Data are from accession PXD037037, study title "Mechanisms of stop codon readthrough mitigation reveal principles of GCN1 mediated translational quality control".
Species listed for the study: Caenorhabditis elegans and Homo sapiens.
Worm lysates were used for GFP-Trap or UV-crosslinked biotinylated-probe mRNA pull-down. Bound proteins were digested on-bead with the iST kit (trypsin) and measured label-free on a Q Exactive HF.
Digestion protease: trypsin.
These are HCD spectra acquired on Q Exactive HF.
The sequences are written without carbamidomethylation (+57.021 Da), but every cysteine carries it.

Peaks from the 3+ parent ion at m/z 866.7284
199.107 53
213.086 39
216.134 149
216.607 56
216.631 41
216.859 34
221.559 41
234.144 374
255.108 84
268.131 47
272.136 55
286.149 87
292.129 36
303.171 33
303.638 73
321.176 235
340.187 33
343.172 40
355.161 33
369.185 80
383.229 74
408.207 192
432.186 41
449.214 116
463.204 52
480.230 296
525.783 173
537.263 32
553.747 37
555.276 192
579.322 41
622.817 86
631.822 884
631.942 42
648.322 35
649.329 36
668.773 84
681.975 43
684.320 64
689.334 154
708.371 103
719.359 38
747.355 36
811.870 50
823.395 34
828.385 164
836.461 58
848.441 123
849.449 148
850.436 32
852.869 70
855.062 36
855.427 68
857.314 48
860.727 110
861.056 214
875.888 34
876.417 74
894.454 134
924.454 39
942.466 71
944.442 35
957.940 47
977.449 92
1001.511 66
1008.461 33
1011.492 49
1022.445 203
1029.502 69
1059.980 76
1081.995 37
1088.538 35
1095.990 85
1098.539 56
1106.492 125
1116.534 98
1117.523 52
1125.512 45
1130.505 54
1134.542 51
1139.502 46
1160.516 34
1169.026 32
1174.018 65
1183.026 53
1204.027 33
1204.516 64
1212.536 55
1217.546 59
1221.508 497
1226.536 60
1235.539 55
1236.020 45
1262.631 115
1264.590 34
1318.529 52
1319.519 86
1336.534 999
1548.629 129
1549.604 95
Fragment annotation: 234.144 y2 +SK | 321.176 y3 +S | 408.207 y4 +S | 555.276 y5 +F | 684.320 y6 +E | 894.454 y8 +PI | 525.783 y9++ +R | 1262.631 y11 +PD | 631.822 y11++ | 689.334 y12++ +D | 875.888 y15++ +EED | 1059.980 y19++ | 828.385 y22+++ +RAH | 272.136 b2 +DR | 343.172 b3 +A | 480.230 b4 +H | 648.322 b6 +PA | 719.359 b7 +A | 977.449 b9 +EE | 1106.492 b10 +E | 553.747 b10++ | 1221.508 b11 +D | 1336.534 b12 +D | 668.773 b12++ | 1548.629 b14 +PD | 852.869 b15++ +R | 957.940 b17++ +PI | 1022.445 b18++ +E | 1095.990 b19++ +F | 1139.502 b20++ +S | 1183.026 b21++ +S | 1226.536 b22++ +S | 216.134 y2-H2O | 303.171 y3-H2O | 537.263 y5-H2O | 622.817 y11-H2O++ | 255.108 b2-NH3 | 463.204 b4-NH3 | 1318.529 b12-H2O | 1319.519 b12-NH3 | 1130.505 b20-H2O++ | 1174.018 b21-H2O++ | 1217.546 b22-H2O++ | 860.727 parent-H2O+++ | 861.056 parent-NH3+++ | 213.086 internal-DP | 340.187 internal-PIE | 369.185 internal-PDR | 579.322 internal-PDRPI | 708.371 internal-PDRPIE
Candidate: DRAHPAAEEEDDPDRPIEFSSSK [very strong, 99%]
Modified residues: none
Molecular formula: C108H164N32O43
Calculated mass: 2597.1630 Da
Backbone bonds with an ion: 19 of 22
Protein match: Ubiquinol-cytochrome c reductase complex assembly factor 4 (UQCC4, Q4G0I0)
Taxon: Homo sapiens
Precursor neutral mass: 2597.163 Da